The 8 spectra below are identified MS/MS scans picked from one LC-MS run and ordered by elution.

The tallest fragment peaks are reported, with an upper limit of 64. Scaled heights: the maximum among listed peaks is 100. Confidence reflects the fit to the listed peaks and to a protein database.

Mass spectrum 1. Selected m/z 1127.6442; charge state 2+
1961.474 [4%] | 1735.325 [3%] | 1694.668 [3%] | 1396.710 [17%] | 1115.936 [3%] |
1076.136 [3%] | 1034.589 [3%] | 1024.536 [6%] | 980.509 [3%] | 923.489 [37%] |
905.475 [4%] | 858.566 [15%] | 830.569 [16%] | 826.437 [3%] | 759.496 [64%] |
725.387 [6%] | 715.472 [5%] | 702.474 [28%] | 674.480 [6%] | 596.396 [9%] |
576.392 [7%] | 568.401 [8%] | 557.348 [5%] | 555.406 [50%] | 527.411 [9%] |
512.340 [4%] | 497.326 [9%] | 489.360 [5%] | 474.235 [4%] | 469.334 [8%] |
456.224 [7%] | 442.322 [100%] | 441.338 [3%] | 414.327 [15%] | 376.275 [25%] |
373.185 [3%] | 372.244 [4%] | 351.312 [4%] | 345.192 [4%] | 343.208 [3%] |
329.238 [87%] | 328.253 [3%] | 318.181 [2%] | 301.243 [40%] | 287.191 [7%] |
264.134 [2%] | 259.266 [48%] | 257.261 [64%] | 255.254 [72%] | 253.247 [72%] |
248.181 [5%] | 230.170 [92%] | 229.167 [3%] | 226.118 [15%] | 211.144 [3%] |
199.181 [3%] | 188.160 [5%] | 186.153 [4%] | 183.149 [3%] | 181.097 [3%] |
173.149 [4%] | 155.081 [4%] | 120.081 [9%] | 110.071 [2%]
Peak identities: 376.28 (y1), 489.36 (y2), 576.39 (y3), 725.39 (y4), 826.44 (y5), 923.49 (y6), 1024.54 (y7), 1396.71 (y11), 329.24 (b1), 442.32 (b2), 555.41 (b3), 702.47 (b4), 759.50 (b5), 858.57 (b6), 905.48 (y6-18), 301.24 (a1), 414.33 (a2), 527.41 (a3), 674.48 (a4), 830.57 (a6), 155.08 (int PG), 226.12 (int PGA), 318.18 (int IFG), 373.19 (int PGAF), 474.24 (int PGAFT), 120.08 (imm. F), 230.17 (whole tag)
Best candidate: [+229.1629]-VIIFGVPGAFTPTC[+45.9877]SLK[+229.1629] (fairly confident, 90%)

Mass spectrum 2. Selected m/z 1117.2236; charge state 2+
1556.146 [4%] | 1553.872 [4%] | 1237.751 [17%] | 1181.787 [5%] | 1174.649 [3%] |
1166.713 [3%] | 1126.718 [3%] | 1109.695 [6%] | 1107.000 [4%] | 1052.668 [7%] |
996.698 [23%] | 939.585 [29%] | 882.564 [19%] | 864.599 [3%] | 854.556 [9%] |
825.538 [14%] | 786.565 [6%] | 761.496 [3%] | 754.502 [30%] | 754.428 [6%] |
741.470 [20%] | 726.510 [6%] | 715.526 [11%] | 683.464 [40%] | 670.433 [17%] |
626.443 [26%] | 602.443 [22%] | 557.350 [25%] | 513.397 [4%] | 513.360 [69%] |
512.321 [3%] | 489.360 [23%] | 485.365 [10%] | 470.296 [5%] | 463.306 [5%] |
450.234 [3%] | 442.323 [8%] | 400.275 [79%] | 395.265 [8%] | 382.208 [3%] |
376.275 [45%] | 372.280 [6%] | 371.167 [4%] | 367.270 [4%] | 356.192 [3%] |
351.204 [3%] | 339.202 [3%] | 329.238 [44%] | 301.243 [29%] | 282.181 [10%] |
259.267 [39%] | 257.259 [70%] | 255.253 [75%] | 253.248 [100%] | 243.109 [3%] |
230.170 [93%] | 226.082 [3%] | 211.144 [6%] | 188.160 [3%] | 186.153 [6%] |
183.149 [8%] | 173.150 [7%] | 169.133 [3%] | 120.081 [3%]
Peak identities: 376.28 (y1), 489.36 (y2), 602.44 (y3), 715.53 (y4), 786.57 (y5), 996.70 (y7), 1181.79 (y9), 329.24 (b1), 400.28 (b2), 513.36 (b3), 626.44 (b4), 683.46 (b5), 754.50 (b6), 825.54 (b7), 882.56 (b8), 939.59 (b9), 1052.67 (b10), 1109.70 (b11), 1237.75 (b12), 301.24 (a1), 372.28 (a2), 485.37 (a3), 726.51 (a6), 183.15 (int PL-28), 211.14 (int PL), 282.18 (int PLA), 339.20 (int QPL), 356.19 (int GIGQ), 395.27 (int PLAL), 230.17 (whole tag)
Best candidate: (+229.16)-VALLGAAGGIGQPLALLIK(+229.16) (confident, 99%)

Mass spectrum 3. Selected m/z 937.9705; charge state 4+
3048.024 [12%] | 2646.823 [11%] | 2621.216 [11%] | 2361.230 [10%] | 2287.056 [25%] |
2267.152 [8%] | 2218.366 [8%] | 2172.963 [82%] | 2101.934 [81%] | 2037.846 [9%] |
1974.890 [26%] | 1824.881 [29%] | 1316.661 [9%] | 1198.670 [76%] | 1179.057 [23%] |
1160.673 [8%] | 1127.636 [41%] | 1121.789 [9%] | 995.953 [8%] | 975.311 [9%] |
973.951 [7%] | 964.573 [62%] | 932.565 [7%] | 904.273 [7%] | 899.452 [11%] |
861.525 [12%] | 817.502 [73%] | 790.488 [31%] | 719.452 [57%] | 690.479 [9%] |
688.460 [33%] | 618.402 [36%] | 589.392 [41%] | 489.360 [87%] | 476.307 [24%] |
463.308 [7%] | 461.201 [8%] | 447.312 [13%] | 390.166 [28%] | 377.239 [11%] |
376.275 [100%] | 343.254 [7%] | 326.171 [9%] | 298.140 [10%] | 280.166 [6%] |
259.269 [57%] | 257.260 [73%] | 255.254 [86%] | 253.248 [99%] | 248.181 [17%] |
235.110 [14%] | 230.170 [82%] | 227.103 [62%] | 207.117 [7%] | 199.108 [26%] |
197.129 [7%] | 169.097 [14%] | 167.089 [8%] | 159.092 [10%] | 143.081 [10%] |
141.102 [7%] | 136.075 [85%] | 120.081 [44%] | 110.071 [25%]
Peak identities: 376.28 (y1), 489.36 (y2), 618.40 (y3), 719.45 (y4), 790.49 (y5), 861.53 (y6), 932.57 (y7), 377.24 (b1), 476.31 (b2), 589.39 (b3), 688.46 (b4), 817.50 (b5), 964.57 (b6), 1127.64 (b7), 1198.67 (b8), 1824.88 (b13), 2101.93 (b15), 2172.96 (b16), 1179.06 (b18^2+), 141.10 (int AP-28), 143.08 (int AA), 169.10 (int AP), 199.11 (int PE-28), 227.10 (int PE), 298.14 (int APE), 390.17 (int PEY), 461.20 (int APEY), 110.07 (imm. H), 120.08 (imm. F), 136.08 (imm. Y), 159.09 (imm. W), 230.17 (whole tag)
Best candidate: [+229.1629]-FVLVEFYAPWC[+45.9877]GHC[+45.9877]QALAPEYAAAATELK[+229.1629] (fairly confident, 90%)

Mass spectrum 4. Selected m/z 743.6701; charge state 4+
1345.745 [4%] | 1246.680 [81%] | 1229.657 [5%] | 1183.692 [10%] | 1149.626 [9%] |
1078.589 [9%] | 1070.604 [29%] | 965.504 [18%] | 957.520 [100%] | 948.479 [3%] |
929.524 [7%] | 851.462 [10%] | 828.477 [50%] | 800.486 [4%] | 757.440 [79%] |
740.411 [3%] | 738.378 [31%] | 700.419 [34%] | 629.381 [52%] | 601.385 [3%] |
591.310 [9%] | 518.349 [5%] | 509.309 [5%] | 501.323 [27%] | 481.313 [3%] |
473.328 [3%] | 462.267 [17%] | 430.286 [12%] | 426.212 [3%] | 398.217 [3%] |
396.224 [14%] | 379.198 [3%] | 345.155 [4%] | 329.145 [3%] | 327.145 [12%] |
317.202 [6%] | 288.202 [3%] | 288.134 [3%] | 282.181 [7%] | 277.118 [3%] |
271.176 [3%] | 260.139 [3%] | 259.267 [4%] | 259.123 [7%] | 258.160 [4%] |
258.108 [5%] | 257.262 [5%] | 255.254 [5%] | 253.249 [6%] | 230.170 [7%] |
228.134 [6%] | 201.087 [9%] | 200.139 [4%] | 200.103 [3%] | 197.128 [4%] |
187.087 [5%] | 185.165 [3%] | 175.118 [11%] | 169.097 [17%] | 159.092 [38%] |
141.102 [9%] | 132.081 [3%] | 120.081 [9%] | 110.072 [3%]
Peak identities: 175.12 (y1), 288.20 (y2), 462.27 (y4), 591.31 (y5), 738.38 (y6), 851.46 (y7), 965.50 (y8), 1078.59 (y9), 1149.63 (y10), 1246.68 (y11), 1345.75 (y12), 317.20 (b1), 430.29 (b2), 501.32 (b3), 629.38 (b4), 700.42 (b5), 757.44 (b6), 828.48 (b7), 957.52 (b8), 1070.60 (b9), 1183.69 (b10), 271.18 (y2-17), 948.48 (y8-17), 1229.66 (y11-17), 740.41 (b6-17), 473.33 (a3), 601.39 (a4), 800.49 (a7), 929.52 (a8), 141.10 (int PA-28), 169.10 (int PA), 197.13 (int VP), 200.10 (int AQ), 200.14 (int LN-28), 201.09 (int AE), 228.13 (int LN), 258.11 (int GAE), 260.14 (int TW-28), 277.12 (int FE), 282.18 (int PAL), 288.13 (int TW), 327.15 (int GTW-18), 329.15 (int AGAE), 345.16 (int GTW), 396.22 (int PALN), 509.31 (int PALNI), 120.08 (imm. F), 159.09 (imm. W), 230.17 (whole tag)
Best candidate: (+229.16)-SLAQAGAEILVGTWVPALNIFESSLR (confident, 99%)

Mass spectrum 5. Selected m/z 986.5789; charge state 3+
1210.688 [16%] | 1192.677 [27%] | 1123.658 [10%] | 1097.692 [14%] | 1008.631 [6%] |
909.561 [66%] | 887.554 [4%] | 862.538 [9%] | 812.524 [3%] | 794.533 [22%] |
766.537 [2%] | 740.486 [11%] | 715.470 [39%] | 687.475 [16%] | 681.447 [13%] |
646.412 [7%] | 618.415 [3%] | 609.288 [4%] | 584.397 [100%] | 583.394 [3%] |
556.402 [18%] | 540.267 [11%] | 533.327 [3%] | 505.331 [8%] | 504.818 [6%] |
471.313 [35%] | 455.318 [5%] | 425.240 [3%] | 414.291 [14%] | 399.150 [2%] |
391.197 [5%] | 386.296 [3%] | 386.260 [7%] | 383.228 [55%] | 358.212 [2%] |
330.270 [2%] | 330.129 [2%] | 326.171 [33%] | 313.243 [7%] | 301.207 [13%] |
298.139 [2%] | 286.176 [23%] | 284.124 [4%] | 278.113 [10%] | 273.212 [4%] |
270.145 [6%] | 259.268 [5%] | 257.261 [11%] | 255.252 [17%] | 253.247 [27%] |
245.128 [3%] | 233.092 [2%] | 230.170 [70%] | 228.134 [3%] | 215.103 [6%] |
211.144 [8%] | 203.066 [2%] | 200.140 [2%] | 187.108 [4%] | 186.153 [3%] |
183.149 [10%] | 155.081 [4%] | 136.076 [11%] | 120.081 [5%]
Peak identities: 286.18 (y3), 383.23 (y4), 740.49 (y5), 887.55 (y6), 1097.69 (y8), 301.21 (b1), 414.29 (b2), 471.31 (b3), 584.40 (b4), 681.45 (b5), 794.53 (b6), 909.56 (b7), 1008.63 (b8), 1123.66 (b9), 1210.69 (b10), 1192.68 (b10-18), 273.21 (a1), 386.30 (a2), 556.40 (a4), 766.54 (a6), 155.08 (int PG), 183.15 (int LP-28), 187.11 (int DV-28), 200.14 (int NL-28), 203.07 (int DS), 211.14 (int LP), 215.10 (int DV), 228.13 (int NL), 245.13 (int FP), 278.11 (int YN), 326.17 (int PID), 330.13 (int DVD), 358.21 (int LFP), 391.20 (int IYN), 425.24 (int PIDV), 455.32 (int K(+229.16)P), 505.33 (int FK(+229.16)), 540.27 (int PIDVD), 618.42 (int LFK(+229.16)), 715.47 (int PLFK(+229.16)), 812.52 (int PLFK(+229.16)P), 120.08 (imm. F), 136.08 (imm. Y), 230.17 (whole tag)
Best candidate: (+229.16)-AIGLPIDVDSIYNLFPLFK(+229.16)PPGL (confident, 99%)

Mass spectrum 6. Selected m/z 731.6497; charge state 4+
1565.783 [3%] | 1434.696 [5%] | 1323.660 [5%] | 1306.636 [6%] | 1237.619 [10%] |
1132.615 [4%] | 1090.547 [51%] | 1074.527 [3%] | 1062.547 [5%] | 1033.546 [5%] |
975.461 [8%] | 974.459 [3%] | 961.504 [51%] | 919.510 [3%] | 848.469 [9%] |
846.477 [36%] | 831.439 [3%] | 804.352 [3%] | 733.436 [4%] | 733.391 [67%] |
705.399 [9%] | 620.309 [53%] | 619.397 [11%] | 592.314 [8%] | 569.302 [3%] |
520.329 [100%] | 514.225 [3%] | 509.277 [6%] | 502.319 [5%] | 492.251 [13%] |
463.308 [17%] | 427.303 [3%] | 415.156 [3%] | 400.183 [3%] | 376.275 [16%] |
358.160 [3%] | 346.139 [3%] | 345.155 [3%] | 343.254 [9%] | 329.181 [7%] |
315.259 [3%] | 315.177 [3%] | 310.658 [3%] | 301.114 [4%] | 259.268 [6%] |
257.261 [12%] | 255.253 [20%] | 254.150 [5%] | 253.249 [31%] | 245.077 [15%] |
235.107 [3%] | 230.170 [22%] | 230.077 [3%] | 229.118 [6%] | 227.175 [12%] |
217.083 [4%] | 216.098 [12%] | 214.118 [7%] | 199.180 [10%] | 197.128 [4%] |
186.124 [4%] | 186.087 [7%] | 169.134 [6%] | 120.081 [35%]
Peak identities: 376.28 (y1), 463.31 (y2), 520.33 (y3), 619.40 (y4), 733.44 (y5), 848.47 (y6), 919.51 (y7), 1033.55 (y8), 1132.62 (y9), 343.25 (b1), 492.25 (b2), 620.31 (b3), 733.39 (b4), 846.48 (b5), 961.50 (b6), 1090.55 (b7), 1237.62 (b8), 1565.78 (b11), 502.32 (y3-18), 831.44 (y6-17), 1306.64 (b9-18), 1434.70 (b10-18), 315.26 (a1), 592.31 (a3), 705.40 (a4), 1062.55 (a7), 186.09 (int NA), 186.12 (int VN-28), 199.18 (int LL-28), 214.12 (int VN), 216.10 (int SQ), 217.08 (int DE-28), 227.18 (int LL), 229.12 (int LD), 230.08 (int DN), 235.11 (int FS), 245.08 (int DE), 301.11 (int NAD), 329.18 (int SQI), 358.16 (int LDE), 400.18 (int VNAD), 415.16 (int NADN), 120.08 (imm. F), 230.17 (whole tag)
Best candidate: [+229.1629]-LC[+45.9877]QLLDEFSQILIVNADNVGSK[+229.1629] (fairly confident, 90%)

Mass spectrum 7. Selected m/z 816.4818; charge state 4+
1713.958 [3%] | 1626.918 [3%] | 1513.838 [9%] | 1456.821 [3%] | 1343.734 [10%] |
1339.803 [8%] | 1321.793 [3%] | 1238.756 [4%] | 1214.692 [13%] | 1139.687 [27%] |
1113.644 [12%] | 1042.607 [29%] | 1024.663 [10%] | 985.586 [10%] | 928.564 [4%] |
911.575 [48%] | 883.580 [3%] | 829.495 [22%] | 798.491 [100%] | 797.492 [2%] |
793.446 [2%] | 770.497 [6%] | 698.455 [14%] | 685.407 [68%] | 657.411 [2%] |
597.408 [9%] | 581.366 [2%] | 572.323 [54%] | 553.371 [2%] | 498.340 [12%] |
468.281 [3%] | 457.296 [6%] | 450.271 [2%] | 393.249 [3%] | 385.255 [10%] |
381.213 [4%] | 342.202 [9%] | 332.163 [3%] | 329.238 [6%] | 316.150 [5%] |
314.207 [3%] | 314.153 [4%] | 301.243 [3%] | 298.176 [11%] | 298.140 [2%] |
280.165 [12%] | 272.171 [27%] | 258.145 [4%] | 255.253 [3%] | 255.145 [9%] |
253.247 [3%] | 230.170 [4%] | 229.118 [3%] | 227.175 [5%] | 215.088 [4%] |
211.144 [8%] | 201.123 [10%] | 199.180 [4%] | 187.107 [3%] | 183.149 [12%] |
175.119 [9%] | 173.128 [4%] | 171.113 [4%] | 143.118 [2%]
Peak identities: 175.12 (y1), 272.17 (y2), 385.26 (y3), 498.34 (y4), 597.41 (y5), 698.46 (y6), 829.50 (y7), 928.56 (y8), 985.59 (y9), 1042.61 (y10), 1113.64 (y11), 1214.69 (y12), 1343.73 (y13), 1456.82 (y14), 1513.84 (y15), 1626.92 (y16), 1713.96 (y17), 329.24 (b1), 457.30 (b2), 572.32 (b3), 685.41 (b4), 798.49 (b5), 911.58 (b6), 1024.66 (b7), 1139.69 (b8), 1238.76 (b9), 1339.80 (b10), 255.15 (y2-17), 1321.79 (b10-18), 301.24 (a1), 657.41 (a4), 770.50 (a5), 883.58 (a6), 143.12 (int LG-28), 171.11 (int LG), 173.13 (int VT-28), 183.15 (int PL-28), 199.18 (int LL-28), 201.12 (int VT), 211.14 (int PL), 227.18 (int LL), 229.12 (int DL), 258.15 (int SLG), 280.17 (int VTP-18), 298.14 (int DVT-18), 298.18 (int VTP), 314.15 (int VMT-18), 314.21 (int LSL), 316.15 (int DVT), 332.16 (int VMT), 342.20 (int DLL), 468.28 (int PLSLG), 581.37 (int PLSLGL), 230.17 (whole tag)
Best candidate: (+229.16)-VQDLLLLDVTPLSLGLETAGGVMTVLIPR (confident, 99%)

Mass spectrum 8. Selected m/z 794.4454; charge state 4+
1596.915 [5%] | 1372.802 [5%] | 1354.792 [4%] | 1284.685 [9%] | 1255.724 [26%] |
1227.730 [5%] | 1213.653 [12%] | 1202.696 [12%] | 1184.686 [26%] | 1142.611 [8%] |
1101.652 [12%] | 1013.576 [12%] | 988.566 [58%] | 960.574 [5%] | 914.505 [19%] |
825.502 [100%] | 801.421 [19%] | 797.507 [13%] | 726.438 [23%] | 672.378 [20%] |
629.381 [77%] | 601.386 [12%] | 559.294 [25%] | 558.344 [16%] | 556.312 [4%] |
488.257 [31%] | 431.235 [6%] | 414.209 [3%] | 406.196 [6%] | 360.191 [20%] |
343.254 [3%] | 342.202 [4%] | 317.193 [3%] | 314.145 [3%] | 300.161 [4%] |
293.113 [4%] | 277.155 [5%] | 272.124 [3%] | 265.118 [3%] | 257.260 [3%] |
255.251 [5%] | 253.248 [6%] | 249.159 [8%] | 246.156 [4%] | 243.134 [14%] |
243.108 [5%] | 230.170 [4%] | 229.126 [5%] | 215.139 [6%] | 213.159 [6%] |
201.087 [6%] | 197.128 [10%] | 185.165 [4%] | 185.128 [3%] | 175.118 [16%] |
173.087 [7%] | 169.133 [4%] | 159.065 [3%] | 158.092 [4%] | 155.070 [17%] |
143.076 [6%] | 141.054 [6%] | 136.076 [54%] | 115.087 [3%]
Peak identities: 175.12 (y1), 246.16 (y2), 317.19 (y3), 431.24 (y4), 488.26 (y5), 559.29 (y6), 672.38 (y7), 801.42 (y8), 914.51 (y9), 1013.58 (y10), 1142.61 (y11), 1213.65 (y12), 1284.69 (y13), 343.25 (b1), 558.34 (b4), 629.38 (b5), 726.44 (b6), 825.50 (b7), 988.57 (b8), 1101.65 (b9), 1202.70 (b10), 1372.80 (b12), 158.09 (y1-17), 229.13 (y2-17), 414.21 (y4-17), 1184.69 (b10-18), 1255.72 (b11-18), 1354.79 (b12-18), 1596.92 (b14-18), 601.39 (a5), 797.51 (a7), 960.57 (a8), 169.13 (int PV-28), 185.13 (int LA), 185.17 (int VL-28), 197.13 (int PV), 201.09 (int AE), 213.16 (int VL), 215.14 (int LT), 243.11 (int AGN), 243.13 (int LE), 249.16 (int YL-28), 265.12 (int EY-28), 272.12 (int AAE), 277.16 (int YL), 293.11 (int EY), 314.15 (int AGNA), 342.20 (int VLE), 360.19 (int PVY), 406.20 (int LEY), 136.08 (imm. Y), 230.17 (whole tag)
Best candidate: (+229.16)-LGTGAPVYLTAVLEYLAAEVLELAGNAAR (confident, 99%)

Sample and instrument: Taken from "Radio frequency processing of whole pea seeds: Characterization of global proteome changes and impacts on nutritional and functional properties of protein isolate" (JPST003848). Source species: Lathyrus oleraceus subsp. oleraceus. Recorded for this sample: material: seed protein isolate. Protein digestion was performed with trypsin. The spectra were recorded on Q Exactive.